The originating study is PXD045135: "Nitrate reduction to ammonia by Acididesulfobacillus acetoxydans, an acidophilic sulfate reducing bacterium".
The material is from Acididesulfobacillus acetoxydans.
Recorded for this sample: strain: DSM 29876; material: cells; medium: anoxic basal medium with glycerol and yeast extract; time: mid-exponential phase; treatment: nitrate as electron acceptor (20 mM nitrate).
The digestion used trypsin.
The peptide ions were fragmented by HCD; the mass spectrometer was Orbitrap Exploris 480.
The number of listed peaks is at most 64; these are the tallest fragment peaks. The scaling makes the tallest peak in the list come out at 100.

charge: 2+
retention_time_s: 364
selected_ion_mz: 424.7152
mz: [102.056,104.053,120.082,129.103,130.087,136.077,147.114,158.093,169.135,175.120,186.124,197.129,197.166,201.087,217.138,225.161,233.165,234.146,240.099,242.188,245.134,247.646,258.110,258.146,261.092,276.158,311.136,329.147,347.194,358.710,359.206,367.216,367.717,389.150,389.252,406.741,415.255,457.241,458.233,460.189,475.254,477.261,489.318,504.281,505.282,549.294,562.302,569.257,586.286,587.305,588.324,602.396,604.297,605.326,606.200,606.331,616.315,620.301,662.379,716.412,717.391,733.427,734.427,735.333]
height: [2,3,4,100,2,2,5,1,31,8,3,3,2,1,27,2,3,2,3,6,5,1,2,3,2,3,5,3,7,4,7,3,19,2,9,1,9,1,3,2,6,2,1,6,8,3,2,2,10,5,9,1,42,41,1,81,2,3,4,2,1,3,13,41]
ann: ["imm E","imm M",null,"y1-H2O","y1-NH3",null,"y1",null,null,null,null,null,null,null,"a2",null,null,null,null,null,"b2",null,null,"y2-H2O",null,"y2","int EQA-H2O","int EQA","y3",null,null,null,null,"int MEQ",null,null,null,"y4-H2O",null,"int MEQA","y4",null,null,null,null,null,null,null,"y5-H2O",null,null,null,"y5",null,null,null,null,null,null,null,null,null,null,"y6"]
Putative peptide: LMEQAEK (99%)
Molecular formula: C35H61N9O13S
Theoretical neutral mass: 847.4110 Da
Share of listed intensity explained: 46%
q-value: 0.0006
From protein: Acetyl-coenzyme A carboxylase carboxyl transferase subunit alpha (accA, A0A8S0W915)
Residues the ladder does not order: none
Looks chimeric with: LKTDTLR, charge 2, m/z 423.76; its peaks: y1 175.12 | b2 242.19 | y3 389.25 | y4 504.28 | y5 605.33 | y6 733.43